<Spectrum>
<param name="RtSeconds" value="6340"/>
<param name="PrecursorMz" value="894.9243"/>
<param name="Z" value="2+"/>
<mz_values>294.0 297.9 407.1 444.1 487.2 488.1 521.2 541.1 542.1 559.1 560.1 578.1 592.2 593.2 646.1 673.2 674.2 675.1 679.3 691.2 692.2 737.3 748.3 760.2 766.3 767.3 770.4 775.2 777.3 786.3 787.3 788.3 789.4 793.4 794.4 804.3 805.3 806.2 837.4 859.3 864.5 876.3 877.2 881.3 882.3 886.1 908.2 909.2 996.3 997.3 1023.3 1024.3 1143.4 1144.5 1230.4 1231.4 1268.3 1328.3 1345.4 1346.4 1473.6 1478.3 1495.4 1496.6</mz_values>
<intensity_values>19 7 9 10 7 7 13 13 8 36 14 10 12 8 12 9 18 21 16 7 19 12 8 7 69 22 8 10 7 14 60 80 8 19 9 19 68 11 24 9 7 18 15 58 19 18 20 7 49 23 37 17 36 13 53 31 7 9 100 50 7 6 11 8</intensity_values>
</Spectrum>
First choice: DSLKDSFDDSSANLFK
Posterior probability: 0.99
Mods: none
Elemental formula: C77H117N19O30
Matched intensity: 65%
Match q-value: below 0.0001
Neutral mass: 1787.834 Da
Stretches of unproven order: S2-L3, F15-K16
Fragment matches: 294.0 -> y(2) | 297.9 -> b(3)-18 | 407.1 -> y(3) | 444.1 -> b(4) | 521.2 -> y(4) | 541.1 -> b(5)-18 | 559.1 -> b(5) | 560.1 -> b(5) 13C | 592.2 -> y(5) | 646.1 -> b(6) | 673.2 -> y(12)^2 | 679.3 -> y(6) | 737.3 -> y(13)^2 | 748.3 -> y(7)-18 | 766.3 -> y(7) | 767.3 -> y(7) 13C | 775.2 -> b(7)-18 | 837.4 -> y(15)^2 | 881.3 -> y(8) | 882.3 -> y(8) 13C | 886.1 -> parent-18^2 | 908.2 -> b(8) | 909.2 -> b(8) 13C | 996.3 -> y(9) | 997.3 -> y(9) 13C | 1023.3 -> b(9) | 1024.3 -> b(9) 13C | 1143.4 -> y(10) | 1144.5 -> y(10) 13C | 1230.4 -> y(11) | 1231.4 -> y(11) 13C | 1268.3 -> b(12) | 1345.4 -> y(12) | 1346.4 -> y(12) 13C | 1473.6 -> y(13) | 1495.4 -> b(14) | 1496.6 -> b(14) 13C

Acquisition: This sample is of Escherichia coli origin. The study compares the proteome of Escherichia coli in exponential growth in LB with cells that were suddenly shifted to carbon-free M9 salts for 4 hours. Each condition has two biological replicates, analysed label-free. The sample: material: cells. Digestion: trypsin. Instrument = LTQ Orbitrap Elite; fragmentation = CID. Fragment m/z values are accurate only to about 0.5.